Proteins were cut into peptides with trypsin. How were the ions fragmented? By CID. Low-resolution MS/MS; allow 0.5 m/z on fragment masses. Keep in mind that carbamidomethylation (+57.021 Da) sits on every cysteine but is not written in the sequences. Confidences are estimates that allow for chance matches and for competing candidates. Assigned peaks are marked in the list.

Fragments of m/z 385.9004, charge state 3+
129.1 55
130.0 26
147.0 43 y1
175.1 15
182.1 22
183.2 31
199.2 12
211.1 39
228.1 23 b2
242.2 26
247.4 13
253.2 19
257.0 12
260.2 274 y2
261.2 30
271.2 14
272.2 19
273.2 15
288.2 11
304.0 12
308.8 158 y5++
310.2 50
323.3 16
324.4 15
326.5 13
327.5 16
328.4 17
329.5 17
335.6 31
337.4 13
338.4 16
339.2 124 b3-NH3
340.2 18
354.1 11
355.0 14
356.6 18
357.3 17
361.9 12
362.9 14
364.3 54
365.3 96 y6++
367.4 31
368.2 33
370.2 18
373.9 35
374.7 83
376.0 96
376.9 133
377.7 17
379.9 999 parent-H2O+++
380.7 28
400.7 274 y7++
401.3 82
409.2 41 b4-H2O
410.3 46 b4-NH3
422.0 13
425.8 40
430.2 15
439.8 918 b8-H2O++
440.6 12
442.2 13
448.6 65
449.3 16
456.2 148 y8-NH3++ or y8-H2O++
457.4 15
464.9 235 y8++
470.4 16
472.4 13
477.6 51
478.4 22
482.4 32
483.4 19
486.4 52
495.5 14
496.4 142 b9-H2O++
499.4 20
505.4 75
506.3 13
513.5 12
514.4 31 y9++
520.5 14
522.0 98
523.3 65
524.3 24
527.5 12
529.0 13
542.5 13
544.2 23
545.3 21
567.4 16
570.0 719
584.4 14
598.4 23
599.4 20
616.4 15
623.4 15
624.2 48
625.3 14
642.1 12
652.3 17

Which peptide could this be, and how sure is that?
QVQAIAREIK
Confidence: 99%

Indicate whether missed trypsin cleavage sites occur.
The missed-cleavage count is 1, with no cut after R7.

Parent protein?
Ribosomal silencing factor RsfS (rsfS, P54457), residues 47 to 56.